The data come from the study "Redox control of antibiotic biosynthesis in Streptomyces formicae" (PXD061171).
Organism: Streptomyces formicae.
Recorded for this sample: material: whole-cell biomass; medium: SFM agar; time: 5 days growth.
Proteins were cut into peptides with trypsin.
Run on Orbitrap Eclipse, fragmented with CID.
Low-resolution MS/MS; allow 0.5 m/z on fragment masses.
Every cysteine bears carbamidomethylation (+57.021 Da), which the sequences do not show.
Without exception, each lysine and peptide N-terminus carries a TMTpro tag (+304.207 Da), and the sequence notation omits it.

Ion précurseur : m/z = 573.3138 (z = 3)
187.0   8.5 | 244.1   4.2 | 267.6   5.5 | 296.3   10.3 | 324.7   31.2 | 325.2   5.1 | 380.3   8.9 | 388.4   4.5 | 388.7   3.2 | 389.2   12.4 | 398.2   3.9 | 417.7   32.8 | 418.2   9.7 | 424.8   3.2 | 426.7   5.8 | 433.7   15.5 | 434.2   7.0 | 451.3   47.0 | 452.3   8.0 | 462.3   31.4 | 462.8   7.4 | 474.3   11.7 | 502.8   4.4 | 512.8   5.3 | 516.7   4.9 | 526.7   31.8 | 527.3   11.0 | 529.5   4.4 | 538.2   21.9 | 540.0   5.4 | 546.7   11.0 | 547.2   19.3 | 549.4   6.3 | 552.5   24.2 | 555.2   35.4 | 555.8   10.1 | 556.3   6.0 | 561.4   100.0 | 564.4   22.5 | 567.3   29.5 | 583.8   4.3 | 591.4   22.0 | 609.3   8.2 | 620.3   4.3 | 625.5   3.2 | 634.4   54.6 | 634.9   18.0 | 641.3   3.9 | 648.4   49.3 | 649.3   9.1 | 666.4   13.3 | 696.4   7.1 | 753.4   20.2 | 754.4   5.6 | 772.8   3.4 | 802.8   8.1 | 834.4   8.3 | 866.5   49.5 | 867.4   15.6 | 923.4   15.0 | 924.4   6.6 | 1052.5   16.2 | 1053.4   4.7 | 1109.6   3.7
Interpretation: DEFGLGEGGTK - 0.99
Calculated monoisotopic mass: 1716.9180 Da
Bonds covered: 9 of 10
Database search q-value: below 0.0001
Protein: DNA topoisomerase (ATP-hydrolyzing) (KY5_5956, A0A291QHL7)
Protein positions: 240-250
Organism: Streptomyces formicae
Observed mass: 1716.920 Da
Order taken from the database: D1-E2
Fragment annotation: 451.3 y1, 552.5 y2, 609.3 y3, 666.4 y4, 398.2 y5++, 426.7 y6++, 549.4 b2, 696.4 b3, 753.4 b4, 866.5 b5, 433.7 b5++, 923.4 b6, 462.3 b6++, 1052.5 b7, 526.7 b7++, 1109.6 b8, 555.2 b8++, 583.8 b9++, 634.4 b10++, 591.4 y3-H2O, 648.4 y4-H2O, 389.2 y5-H2O++, 834.4 y6-H2O, 474.3 y7-H2O++, 502.8 y8-H2O++, 424.8 b5-H2O++, 418.2 y6-NH3++ or y6-H2O++, 567.3 p-H2O+++, 452.3 y1 isotope, 754.4 b4 isotope, 867.4 b5 isotope, 924.4 b6 isotope, 1053.4 b7 isotope